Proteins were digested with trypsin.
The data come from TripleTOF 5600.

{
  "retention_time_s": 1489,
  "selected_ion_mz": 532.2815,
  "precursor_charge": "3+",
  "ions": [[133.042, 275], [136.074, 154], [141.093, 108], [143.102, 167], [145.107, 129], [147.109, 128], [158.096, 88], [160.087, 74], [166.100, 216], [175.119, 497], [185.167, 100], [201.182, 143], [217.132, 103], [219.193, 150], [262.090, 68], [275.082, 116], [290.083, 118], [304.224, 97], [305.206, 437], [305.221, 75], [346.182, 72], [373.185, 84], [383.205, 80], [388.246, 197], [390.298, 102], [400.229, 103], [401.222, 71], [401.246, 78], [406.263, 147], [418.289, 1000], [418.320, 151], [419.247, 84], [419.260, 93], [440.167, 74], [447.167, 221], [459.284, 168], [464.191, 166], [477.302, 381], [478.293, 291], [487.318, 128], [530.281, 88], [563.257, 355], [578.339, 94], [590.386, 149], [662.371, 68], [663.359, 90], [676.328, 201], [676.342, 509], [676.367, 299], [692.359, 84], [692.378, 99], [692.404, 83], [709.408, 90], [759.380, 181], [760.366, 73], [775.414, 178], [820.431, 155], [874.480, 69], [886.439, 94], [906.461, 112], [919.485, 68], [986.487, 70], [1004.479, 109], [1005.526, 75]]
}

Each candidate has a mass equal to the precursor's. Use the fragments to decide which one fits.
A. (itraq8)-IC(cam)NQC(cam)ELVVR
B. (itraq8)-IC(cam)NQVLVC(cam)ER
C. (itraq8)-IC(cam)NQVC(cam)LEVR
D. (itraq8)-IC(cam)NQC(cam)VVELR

B, that is, (itraq8)-IC(cam)NQVLVC(cam)ER. Ion types: b and y; matched: 6 for A, 10 for B, 8 for C and 6 for D.

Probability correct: 0.99
Annotation: 133.042 = immonium C(cam), 175.119 = y1, 390.298 = a1, 418.289 = b1, 447.167 = y3-NH3, 464.191 = y3, 563.257 = y4, 578.339 = b2, 676.342 = y5, 692.378 = b3, 775.414 = y6, 820.431 = b4, 886.439 = y7-NH3, 919.485 = b5